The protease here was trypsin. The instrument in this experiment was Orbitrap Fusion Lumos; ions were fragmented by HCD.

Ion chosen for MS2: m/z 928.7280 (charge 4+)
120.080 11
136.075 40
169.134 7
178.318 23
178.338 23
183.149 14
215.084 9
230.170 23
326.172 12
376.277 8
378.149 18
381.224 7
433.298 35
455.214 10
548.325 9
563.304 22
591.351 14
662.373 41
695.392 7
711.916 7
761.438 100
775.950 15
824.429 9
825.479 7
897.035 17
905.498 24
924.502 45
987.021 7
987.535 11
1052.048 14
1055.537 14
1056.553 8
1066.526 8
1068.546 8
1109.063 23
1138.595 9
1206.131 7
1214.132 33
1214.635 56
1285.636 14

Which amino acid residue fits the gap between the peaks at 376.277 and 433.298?
Here the gap is 57.021, a match for glycine (G) with its residue mass of 57.021.

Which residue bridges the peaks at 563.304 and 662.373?
Gap 99.069: valine (V), residue mass 99.068.

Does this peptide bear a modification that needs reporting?
Modified: yes (a TMT 6/10/11-plex tag on the N-terminus, carbamidomethylation on C15, a TMT 6/10/11-plex tag on K20 and a TMT 6/10/11-plex tag on K25).

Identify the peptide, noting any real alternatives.
(tmt)-GFEVVYMTEPIDEYC(cam)VQQLK(tmt)EFDGK(tmt)
Probability: 0.99
Next best: none found

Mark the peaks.
b5 761.44, y16(2+) 13C 1214.64, b6 924.50, b4 662.37, Y immonium 136.08, y2 433.30, y16(2+) 1214.13, y11(2+) 905.50, y14(2+) 1109.06, cleaved tag 230.17, b3 563.30, y9(2+) 775.95, b7 1055.54, y6(2+) 591.35, b9 1285.64, internal PID 326.17, F immonium 120.08, internal EPID 455.21, y3 548.33, b8-H2O 1138.60, y5 824.43, y1 376.28, y12(2+) 987.02, y4 695.39, y8(2+) 711.92, y10(2+) 825.48

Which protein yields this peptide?
Heat shock protein HSP 90-beta (HSP90AB1, P08238), residues 507 to 531 (shared; other genes: 1).

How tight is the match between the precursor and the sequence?
The deviation from the calculated m/z of 928.7278 is +0.2 ppm.

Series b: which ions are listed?
b3, b4, b5, b6, b7 and b9.